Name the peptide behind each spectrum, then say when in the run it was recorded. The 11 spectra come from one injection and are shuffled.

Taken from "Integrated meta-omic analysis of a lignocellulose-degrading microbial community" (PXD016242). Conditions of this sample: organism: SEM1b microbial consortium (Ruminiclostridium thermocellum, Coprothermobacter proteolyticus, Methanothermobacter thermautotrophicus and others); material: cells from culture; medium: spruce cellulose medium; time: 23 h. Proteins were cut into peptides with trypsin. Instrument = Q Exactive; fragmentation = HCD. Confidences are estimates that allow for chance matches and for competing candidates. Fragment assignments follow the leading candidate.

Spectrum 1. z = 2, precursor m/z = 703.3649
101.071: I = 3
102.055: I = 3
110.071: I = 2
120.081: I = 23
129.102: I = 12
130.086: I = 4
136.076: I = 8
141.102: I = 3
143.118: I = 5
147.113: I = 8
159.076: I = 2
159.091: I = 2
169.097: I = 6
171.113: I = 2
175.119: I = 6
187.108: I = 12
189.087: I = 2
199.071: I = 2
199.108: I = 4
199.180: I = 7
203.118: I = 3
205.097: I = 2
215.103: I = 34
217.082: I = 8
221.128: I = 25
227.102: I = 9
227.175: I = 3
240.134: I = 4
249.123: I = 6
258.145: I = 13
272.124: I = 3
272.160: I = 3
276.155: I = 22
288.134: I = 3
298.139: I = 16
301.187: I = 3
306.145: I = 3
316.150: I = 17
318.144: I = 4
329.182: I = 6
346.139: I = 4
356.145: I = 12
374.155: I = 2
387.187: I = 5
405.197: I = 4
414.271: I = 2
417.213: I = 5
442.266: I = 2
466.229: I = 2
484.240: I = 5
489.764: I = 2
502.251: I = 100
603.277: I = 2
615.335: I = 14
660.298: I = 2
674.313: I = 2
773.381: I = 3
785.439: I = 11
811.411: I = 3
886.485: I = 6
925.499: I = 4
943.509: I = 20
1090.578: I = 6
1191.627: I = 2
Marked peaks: 102.055 -> imm(E), 120.081 -> imm(F), 129.102 -> y1-18, 130.086 -> y1-17, 143.118 -> internal GI-28, 147.113 -> y1, 159.076 -> internal GT, 171.113 -> internal GI, 187.108 -> a2, 189.087 -> internal DT-28, 199.071 -> internal DT-18, 199.108 -> internal PE-28, 199.180 -> internal II-28, 205.097 -> internal FG, 215.103 -> b2, 217.082 -> internal DT, 221.128 -> internal TF-28, 227.102 -> internal PE, 227.175 -> internal II, 249.123 -> internal TF, 258.145 -> y2-18, 272.160 -> internal TGI, 276.155 -> y2, 288.134 -> internal TFG-18, 298.139 -> b3-18, 306.145 -> internal TFG, 316.150 -> b3, 329.182 -> internal GTGI, 356.145 -> internal PEE, 387.187 -> y3-18, 405.197 -> y3, 484.240 -> y4-18, 502.251 -> y4, 603.277 -> b6-18, 615.335 -> y5, 660.298 -> b7-18, 773.381 -> b8-18, 785.439 -> y7, 886.485 -> y8, 925.499 -> y9-18, 943.509 -> y9, 1090.578 -> y10, 1191.627 -> y11
Peptide candidates:
1) VDTFGTGIIPEEK - 99%
tR = 37.5 min

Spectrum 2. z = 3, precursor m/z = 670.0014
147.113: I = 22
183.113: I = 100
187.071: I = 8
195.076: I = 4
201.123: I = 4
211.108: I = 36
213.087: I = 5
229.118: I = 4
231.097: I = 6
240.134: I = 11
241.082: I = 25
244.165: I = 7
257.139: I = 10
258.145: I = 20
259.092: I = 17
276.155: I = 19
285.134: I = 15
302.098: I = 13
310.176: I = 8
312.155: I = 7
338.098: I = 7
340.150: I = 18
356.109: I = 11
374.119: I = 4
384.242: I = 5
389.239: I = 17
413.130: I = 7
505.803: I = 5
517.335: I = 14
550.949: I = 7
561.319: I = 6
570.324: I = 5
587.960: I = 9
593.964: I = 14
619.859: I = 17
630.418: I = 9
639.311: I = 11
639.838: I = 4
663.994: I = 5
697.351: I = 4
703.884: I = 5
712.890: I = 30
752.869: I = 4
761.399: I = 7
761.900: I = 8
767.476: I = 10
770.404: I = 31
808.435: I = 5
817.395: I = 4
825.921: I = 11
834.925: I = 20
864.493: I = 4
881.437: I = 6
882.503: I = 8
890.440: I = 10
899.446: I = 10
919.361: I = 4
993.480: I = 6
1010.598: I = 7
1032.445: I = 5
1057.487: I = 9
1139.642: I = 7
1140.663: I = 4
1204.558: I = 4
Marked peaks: 147.113 -> y1, 183.113 -> a2, 187.071 -> internal GE, 201.123 -> internal VE-28, 211.108 -> b2, 229.118 -> internal VE, 231.097 -> internal EE-28, 241.082 -> internal EE-18, 258.145 -> y2-18, 259.092 -> internal EE, 276.155 -> y2, 302.098 -> internal EDG, 312.155 -> a3, 340.150 -> b3, 356.109 -> internal EED-18, 374.119 -> internal EED, 384.242 -> y6^2, 389.239 -> y3, 505.803 -> y8^2, 517.335 -> y4, 561.319 -> y9-18^2, 570.324 -> y9^2, 619.859 -> y10^2, 630.418 -> y5, 663.994 -> prec-18^3, 703.884 -> y12-18^2, 712.890 -> y12^2, 761.399 -> y13-18^2, 761.900 -> y13-18^2 M+1, 767.476 -> y6, 770.404 -> y13^2, 825.921 -> y14-18^2, 834.925 -> y14^2, 864.493 -> y7-18, 882.503 -> y7, 890.440 -> y15-18^2, 899.446 -> y15^2, 1010.598 -> y8, 1139.642 -> y9
Peptide candidates:
1) (-17.03)-QVEEDGEVEKDHIKIEK - 99%
tR = 20.1 min

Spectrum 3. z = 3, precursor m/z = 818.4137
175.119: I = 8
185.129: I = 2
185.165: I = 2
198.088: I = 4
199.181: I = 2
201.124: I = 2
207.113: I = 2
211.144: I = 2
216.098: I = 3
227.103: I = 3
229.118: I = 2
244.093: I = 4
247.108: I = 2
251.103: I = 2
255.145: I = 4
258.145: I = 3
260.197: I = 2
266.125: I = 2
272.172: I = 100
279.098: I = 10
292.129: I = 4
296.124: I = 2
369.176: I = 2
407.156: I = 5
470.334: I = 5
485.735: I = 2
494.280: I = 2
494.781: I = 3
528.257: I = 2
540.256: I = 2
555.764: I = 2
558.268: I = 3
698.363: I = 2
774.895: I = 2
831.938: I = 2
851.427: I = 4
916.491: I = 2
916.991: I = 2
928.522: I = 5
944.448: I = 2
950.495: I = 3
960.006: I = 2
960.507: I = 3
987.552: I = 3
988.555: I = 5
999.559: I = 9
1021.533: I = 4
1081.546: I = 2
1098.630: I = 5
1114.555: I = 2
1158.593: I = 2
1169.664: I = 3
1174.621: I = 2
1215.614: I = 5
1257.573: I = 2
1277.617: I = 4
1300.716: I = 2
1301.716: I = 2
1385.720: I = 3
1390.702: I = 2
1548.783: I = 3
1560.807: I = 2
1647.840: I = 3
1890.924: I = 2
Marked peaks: 175.119 -> y1, 198.088 -> internal QS-18, 201.124 -> internal LS, 216.098 -> internal QS, 244.093 -> internal DQ, 251.103 -> internal YD-28, 255.145 -> y2-17, 258.145 -> internal SGL, 266.125 -> internal GHA, 272.172 -> y2, 279.098 -> internal YD, 292.129 -> b3, 407.156 -> b4, 774.895 -> y14^2, 851.427 -> y7, 916.491 -> y17^2, 916.991 -> y17^2 M+1, 950.495 -> y8, 960.006 -> y18^2, 960.507 -> y18^2 M+1, 1021.533 -> y9, 1081.546 -> y20^2, 1158.593 -> y10, 1215.614 -> y11, 1277.617 -> b13-18, 1385.720 -> y13, 1548.783 -> y14
Peptide candidates:
1) GAYDQSGLIYGIGHAVYTLSDPR - 99%
tR = 54.5 min

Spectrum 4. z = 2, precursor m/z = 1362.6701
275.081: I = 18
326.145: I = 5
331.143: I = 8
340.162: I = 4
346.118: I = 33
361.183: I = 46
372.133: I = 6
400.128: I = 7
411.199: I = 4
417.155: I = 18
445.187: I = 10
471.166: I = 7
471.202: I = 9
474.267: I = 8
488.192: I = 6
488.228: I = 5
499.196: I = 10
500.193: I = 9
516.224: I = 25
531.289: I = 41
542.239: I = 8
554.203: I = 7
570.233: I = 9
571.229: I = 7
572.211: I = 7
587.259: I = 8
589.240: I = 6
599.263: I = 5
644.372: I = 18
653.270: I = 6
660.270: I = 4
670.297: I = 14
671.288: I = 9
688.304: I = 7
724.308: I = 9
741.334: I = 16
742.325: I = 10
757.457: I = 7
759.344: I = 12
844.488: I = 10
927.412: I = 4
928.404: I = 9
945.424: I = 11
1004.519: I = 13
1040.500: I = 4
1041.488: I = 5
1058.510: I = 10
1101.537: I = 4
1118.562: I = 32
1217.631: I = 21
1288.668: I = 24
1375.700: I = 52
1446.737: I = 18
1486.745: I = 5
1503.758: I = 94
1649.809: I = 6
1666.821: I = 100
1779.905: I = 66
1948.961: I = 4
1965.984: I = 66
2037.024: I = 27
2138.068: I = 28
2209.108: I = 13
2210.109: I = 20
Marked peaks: 275.081 -> internal C(+57.02)N, 331.143 -> b3, 346.118 -> internal C(+57.02)NA, 361.183 -> y3, 417.155 -> internal C(+57.02)NAA, 445.187 -> b4, 474.267 -> y4, 488.228 -> a5, 499.196 -> b5-17, 516.224 -> b5, 531.289 -> y5, 570.233 -> b6-17, 587.259 -> b6, 644.372 -> y6, 670.297 -> b7-18, 671.288 -> b7-17, 688.304 -> b7, 741.334 -> b8-18, 742.325 -> b8-17, 757.457 -> y7, 759.344 -> b8, 844.488 -> y8, 927.412 -> b9-18, 928.404 -> b9-17, 945.424 -> b9, 1004.519 -> y9, 1040.500 -> b10-18, 1041.488 -> b10-17, 1058.510 -> b10, 1101.537 -> y10-17, 1118.562 -> y10, 1217.631 -> y11, 1288.668 -> y12, 1375.700 -> y13, 1446.737 -> y14, 1503.758 -> y15, 1649.809 -> y16-17, 1666.821 -> y16, 1779.905 -> y17, 1948.961 -> y18-17, 1965.984 -> y18, 2037.024 -> y19, 2138.068 -> y20, 2209.108 -> y21, 2210.109 -> y21 M+1
Peptide candidates:
1) AVC(+57.02)NAATAWLYGASAVNC(+57.02)SLLGIGER - 99%
tR = 63.5 min

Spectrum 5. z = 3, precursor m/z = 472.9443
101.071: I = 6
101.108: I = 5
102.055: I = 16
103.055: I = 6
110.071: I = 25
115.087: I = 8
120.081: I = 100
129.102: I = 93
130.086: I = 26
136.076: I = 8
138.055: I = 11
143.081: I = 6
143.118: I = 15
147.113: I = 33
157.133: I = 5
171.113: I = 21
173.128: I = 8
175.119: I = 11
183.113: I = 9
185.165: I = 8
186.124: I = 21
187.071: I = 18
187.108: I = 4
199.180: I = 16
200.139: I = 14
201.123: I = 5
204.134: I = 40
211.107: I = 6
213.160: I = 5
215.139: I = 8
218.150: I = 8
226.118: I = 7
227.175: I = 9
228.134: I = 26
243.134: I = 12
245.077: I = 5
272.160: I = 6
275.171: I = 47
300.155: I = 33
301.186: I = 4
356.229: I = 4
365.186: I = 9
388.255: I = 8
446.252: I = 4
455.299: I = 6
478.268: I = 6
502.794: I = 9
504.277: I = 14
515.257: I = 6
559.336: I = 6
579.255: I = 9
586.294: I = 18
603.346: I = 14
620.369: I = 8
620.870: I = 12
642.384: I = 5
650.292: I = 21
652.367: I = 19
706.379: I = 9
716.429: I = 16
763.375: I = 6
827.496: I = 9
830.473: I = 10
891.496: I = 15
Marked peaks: 101.108 -> imm(K), 102.055 -> imm(E), 129.102 -> y1-18, 130.086 -> y1-17, 143.118 -> a2, 147.113 -> y1, 171.113 -> b2, 200.139 -> y2-18, 201.123 -> y2-17, 218.150 -> y2, 272.160 -> a3, 300.155 -> b3, 301.186 -> y3-64, 365.186 -> y3, 446.252 -> y8^2, 478.268 -> y4, 502.794 -> y9^2, 559.336 -> y10^2, 620.369 -> y12-64^2, 620.870 -> y12-64^2 M+1, 642.384 -> y6-64, 652.367 -> y12^2, 706.379 -> y6, 827.496 -> y8-64, 891.496 -> y8
Peptide candidates:
1) LGELLGKEVIM(+15.99)AK - 99%
tR = 30.8 min

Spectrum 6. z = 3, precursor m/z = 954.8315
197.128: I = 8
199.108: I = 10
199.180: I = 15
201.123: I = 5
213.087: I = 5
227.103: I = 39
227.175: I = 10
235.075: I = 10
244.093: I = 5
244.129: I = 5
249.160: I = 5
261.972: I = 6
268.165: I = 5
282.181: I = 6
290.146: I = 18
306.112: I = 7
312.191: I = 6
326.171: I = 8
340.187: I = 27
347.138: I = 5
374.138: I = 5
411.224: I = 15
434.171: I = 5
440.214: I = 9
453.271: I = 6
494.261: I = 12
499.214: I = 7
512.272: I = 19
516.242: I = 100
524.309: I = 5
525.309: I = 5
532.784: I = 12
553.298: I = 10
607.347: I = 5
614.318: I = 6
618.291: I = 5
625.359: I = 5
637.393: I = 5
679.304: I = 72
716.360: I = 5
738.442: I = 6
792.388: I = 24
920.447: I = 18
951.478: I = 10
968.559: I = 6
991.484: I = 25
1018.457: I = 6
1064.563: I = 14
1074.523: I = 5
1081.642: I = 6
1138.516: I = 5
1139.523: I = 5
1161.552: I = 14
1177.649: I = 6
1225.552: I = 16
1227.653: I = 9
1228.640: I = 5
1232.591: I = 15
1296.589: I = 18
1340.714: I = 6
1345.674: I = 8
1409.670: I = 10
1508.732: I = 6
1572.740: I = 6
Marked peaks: 197.128 -> internal PV, 199.108 -> internal TP, 199.180 -> a2, 227.103 -> internal PE, 227.175 -> b2, 235.075 -> internal SM(+15.99), 244.093 -> internal EN, 290.146 -> y2, 306.112 -> internal ASM(+15.99), 326.171 -> internal PVE, 340.187 -> internal LPE, 347.138 -> internal M(+15.99)AQ, 411.224 -> internal PEIA, 434.171 -> internal SM(+15.99)AQ, 440.214 -> internal PVEN, 453.271 -> b4, 499.214 -> y4-17, 512.272 -> internal PEIAT, 516.242 -> y4, 553.298 -> internal PVENL, 637.393 -> b6, 679.304 -> y5, 716.360 -> internal PVENLY, 738.442 -> b7, 792.388 -> y6, 920.447 -> y7, 991.484 -> y8, 1074.523 -> y9-64, 1138.516 -> y9, 1139.523 -> y9 M+1, 1161.552 -> y10-64, 1177.649 -> b11, 1225.552 -> y10, 1232.591 -> y11-64, 1296.589 -> y11, 1345.674 -> y12-64, 1409.670 -> y12, 1508.732 -> y13-64, 1572.740 -> y13
Peptide candidates:
1) ILPEIATPVENLYLASM(+15.99)AQIYPEDR - 99%
tR = 65.1 min

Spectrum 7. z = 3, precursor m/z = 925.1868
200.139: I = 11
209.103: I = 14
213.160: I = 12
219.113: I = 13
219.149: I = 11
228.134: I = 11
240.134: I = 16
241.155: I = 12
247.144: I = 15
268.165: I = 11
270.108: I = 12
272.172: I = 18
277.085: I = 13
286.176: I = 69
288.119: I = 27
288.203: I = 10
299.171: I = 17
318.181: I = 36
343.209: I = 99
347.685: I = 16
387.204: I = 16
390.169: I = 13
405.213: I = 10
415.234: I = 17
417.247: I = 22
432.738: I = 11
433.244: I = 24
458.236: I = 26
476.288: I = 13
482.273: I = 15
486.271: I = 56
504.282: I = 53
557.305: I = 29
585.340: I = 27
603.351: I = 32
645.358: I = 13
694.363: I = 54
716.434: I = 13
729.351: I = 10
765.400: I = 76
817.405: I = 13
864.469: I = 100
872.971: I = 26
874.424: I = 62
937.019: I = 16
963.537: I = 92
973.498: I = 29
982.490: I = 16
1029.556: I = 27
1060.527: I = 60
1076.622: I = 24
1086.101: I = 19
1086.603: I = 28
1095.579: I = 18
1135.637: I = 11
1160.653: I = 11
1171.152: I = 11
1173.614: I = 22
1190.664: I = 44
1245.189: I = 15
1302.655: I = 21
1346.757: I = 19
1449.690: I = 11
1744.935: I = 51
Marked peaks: 200.139 -> internal NI-28, 209.103 -> internal AH, 213.160 -> internal VL, 219.113 -> internal FA, 219.149 -> internal VF-28, 228.134 -> internal NI, 247.144 -> internal VF, 268.165 -> b3-18, 270.108 -> internal TEG-18, 272.172 -> y2, 286.176 -> b3, 288.119 -> internal TEG, 299.171 -> internal LGQ, 318.181 -> internal VFA, 343.209 -> y3, 347.685 -> y6^2, 415.234 -> b4-18, 417.247 -> internal VVFA, 432.738 -> y8^2, 433.244 -> b4, 458.236 -> y4, 476.288 -> a5, 482.273 -> y9^2, 486.271 -> b5-18, 504.282 -> b5, 557.305 -> y5, 585.340 -> b6-18, 603.351 -> b6, 694.363 -> y6, 716.434 -> b7, 765.400 -> y7, 864.469 -> y8, 872.971 -> y17^2, 937.019 -> y18^2, 963.537 -> y9, 1029.556 -> y20^2, 1076.622 -> y10, 1086.101 -> y21^2, 1086.603 -> y21^2 M+1, 1135.637 -> y22^2, 1171.152 -> y23^2, 1190.664 -> y11, 1346.757 -> y13, 1744.935 -> y17
Peptide candidates:
1) SVVFAVLGQKPATEGVNIVVAHVDAPR - 99%
tR = 46.7 min

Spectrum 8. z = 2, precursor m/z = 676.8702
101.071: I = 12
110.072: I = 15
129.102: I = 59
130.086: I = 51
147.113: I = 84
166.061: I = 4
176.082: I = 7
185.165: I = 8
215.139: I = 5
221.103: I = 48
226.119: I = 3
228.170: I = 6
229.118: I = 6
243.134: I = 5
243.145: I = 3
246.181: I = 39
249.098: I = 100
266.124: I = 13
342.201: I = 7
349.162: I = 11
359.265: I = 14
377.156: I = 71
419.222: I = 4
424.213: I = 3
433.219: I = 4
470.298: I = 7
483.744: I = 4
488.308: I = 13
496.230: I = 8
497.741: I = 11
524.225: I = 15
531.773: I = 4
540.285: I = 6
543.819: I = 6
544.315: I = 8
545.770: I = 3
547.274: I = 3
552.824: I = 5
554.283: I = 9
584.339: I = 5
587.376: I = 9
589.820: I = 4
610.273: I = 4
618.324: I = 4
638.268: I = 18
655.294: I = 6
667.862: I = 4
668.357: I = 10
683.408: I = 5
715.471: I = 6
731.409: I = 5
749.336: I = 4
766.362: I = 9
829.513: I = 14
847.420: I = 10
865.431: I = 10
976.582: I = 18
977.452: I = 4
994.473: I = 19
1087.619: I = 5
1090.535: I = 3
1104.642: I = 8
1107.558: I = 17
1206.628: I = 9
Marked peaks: 101.071 -> imm(Q), 110.072 -> imm(H), 129.102 -> y1-18, 130.086 -> y1-17, 147.113 -> y1, 215.139 -> internal EL-28, 221.103 -> a2, 228.170 -> y2-18, 229.118 -> internal VE, 243.134 -> internal EL, 243.145 -> internal NK, 246.181 -> y2, 249.098 -> b2, 266.124 -> internal HQ, 342.201 -> internal VEL, 349.162 -> a3, 359.265 -> y3, 377.156 -> b3, 424.213 -> b7-18^2, 433.219 -> b7^2, 470.298 -> y4-18, 488.308 -> y4, 496.230 -> a4, 497.741 -> b8^2, 524.225 -> b4, 543.819 -> y9-18^2, 544.315 -> y9-17^2, 545.770 -> b9-17^2, 552.824 -> y9^2, 554.283 -> b9^2, 587.376 -> y5, 610.273 -> a5, 638.268 -> b5, 667.862 -> prec-18^2, 668.357 -> prec-17^2, 715.471 -> y6, 749.336 -> b6-17, 766.362 -> b6, 829.513 -> y7, 847.420 -> b7-18, 865.431 -> b7, 976.582 -> y8, 977.452 -> b8-17, 994.473 -> b8, 1087.619 -> y9-17, 1090.535 -> b9-17, 1104.642 -> y9, 1107.558 -> b9, 1206.628 -> b10
Peptide candidates:
1) (-17.03)-QHQFNKVELVK - 99%
tR = 21.5 min

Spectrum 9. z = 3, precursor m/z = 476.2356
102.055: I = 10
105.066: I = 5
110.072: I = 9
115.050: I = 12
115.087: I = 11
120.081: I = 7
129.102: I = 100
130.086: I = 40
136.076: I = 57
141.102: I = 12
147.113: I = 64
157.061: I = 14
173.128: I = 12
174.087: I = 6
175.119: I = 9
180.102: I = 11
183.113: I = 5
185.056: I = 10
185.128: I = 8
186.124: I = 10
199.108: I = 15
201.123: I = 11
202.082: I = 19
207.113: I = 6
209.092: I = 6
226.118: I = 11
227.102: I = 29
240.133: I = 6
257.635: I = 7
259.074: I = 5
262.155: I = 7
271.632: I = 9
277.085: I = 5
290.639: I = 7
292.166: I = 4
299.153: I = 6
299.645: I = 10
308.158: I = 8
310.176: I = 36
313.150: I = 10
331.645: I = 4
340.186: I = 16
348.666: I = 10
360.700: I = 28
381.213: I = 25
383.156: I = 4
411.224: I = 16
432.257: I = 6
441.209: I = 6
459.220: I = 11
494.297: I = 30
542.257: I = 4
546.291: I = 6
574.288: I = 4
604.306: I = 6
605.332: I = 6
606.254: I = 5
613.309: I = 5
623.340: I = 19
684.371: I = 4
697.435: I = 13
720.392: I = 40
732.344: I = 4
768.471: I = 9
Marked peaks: 102.055 -> imm(E), 129.102 -> y1-18, 130.086 -> y1-17, 136.076 -> imm(Y), 147.113 -> y1, 174.087 -> a2, 185.056 -> b2-17, 185.128 -> internal LA, 199.108 -> internal TP, 202.082 -> b2, 209.092 -> internal PE-18, 227.102 -> internal PE, 259.074 -> internal EM(+15.99)-18, 277.085 -> internal EM(+15.99), 292.166 -> y2-18, 310.176 -> y2, 313.150 -> b3-17, 340.186 -> internal PEL, 360.700 -> y6^2, 381.213 -> y3, 411.224 -> y7^2, 441.209 -> b4-18, 459.220 -> b4, 494.297 -> y4, 542.257 -> b5-64, 574.288 -> internal PELAY, 604.306 -> y10-18^2, 605.332 -> y5-18, 606.254 -> b5, 613.309 -> y10^2, 623.340 -> y5, 720.392 -> y6
Peptide candidates:
1) SNKEM(+15.99)TPELAYK - 99%
tR = 16.4 min

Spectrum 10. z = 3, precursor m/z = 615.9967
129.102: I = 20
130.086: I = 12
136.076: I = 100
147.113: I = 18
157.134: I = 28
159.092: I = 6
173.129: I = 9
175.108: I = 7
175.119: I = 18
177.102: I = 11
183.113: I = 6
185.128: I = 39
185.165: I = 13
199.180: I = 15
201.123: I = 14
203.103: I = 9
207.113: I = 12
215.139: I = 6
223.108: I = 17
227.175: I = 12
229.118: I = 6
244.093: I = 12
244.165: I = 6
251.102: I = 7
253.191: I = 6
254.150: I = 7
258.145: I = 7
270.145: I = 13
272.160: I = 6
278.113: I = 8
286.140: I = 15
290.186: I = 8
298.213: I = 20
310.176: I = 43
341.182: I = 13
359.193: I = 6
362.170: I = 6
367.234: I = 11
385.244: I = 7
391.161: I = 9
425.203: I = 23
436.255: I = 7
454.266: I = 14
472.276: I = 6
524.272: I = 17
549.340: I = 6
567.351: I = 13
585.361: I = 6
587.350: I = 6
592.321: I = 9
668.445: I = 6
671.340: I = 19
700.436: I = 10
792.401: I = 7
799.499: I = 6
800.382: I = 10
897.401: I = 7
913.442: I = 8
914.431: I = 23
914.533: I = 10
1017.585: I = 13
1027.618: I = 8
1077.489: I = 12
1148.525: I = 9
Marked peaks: 129.102 -> y1-18, 130.086 -> y1-17, 136.076 -> imm(Y), 147.113 -> y1, 157.134 -> a2, 173.129 -> internal LS-28, 183.113 -> internal LS-18, 185.128 -> b2, 199.180 -> internal IL-28, 201.123 -> internal LS, 227.175 -> internal IL, 244.093 -> internal NE, 254.150 -> internal SIA-18, 272.160 -> internal SIA, 278.113 -> internal YN, 298.213 -> b3, 310.176 -> y2, 359.193 -> internal SSIA, 362.170 -> internal FVD, 385.244 -> internal AILS, 391.161 -> internal NEF, 425.203 -> y3, 524.272 -> y4, 567.351 -> b6-18, 585.361 -> b6, 671.340 -> y5, 800.382 -> y6, 897.401 -> y7-17, 914.431 -> y7, 914.533 -> b9-18, 1077.489 -> y8, 1148.525 -> y9
Peptide candidates:
1) IAILSSIAYNEFVDYK - 99%
tR = 56.9 min

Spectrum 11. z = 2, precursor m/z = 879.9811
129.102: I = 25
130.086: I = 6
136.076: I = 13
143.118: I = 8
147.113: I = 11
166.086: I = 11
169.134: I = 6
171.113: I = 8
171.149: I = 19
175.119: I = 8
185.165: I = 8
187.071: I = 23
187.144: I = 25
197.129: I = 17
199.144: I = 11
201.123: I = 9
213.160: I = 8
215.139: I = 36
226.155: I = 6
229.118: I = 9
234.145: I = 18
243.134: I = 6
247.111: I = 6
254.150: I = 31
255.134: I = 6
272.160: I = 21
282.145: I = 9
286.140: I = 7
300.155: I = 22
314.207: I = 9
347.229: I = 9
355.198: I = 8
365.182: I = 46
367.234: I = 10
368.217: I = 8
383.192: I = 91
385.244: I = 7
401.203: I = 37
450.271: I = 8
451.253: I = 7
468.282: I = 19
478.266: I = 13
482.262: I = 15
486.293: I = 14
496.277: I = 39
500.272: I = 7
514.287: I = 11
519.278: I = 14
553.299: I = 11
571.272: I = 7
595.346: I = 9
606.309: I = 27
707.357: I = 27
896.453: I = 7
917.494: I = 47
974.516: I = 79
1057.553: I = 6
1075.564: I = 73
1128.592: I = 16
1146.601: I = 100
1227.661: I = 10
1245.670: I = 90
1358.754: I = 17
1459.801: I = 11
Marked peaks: 129.102 -> y1-18, 130.086 -> y1-17, 143.118 -> internal GI-28, 147.113 -> y1, 171.113 -> internal GI, 185.165 -> internal IV-28, 187.071 -> b2, 187.144 -> internal IT-28, 197.129 -> internal IT-18, 201.123 -> internal LS, 213.160 -> internal IV, 215.139 -> internal IT, 229.118 -> internal DL, 234.145 -> y2, 272.160 -> a3, 282.145 -> b3-18, 286.140 -> internal GDL, 300.155 -> b3, 314.207 -> internal TIV, 347.229 -> y3, 383.192 -> b4-18, 385.244 -> internal GITI, 401.203 -> b4, 486.293 -> a5, 496.277 -> b5-18, 514.287 -> b5, 519.278 -> y5, 571.272 -> internal PLTSGD, 595.346 -> b6-18, 606.309 -> y6, 707.357 -> y7, 917.494 -> y9, 974.516 -> y10, 1057.553 -> y11-18, 1075.564 -> y11, 1128.592 -> y12-18, 1146.601 -> y12, 1227.661 -> y13-18, 1245.670 -> y13, 1358.754 -> y14, 1459.801 -> y15
Peptide candidates:
1) EGITIVATGPLTSGDLSK - 99%
tR = 45.1 min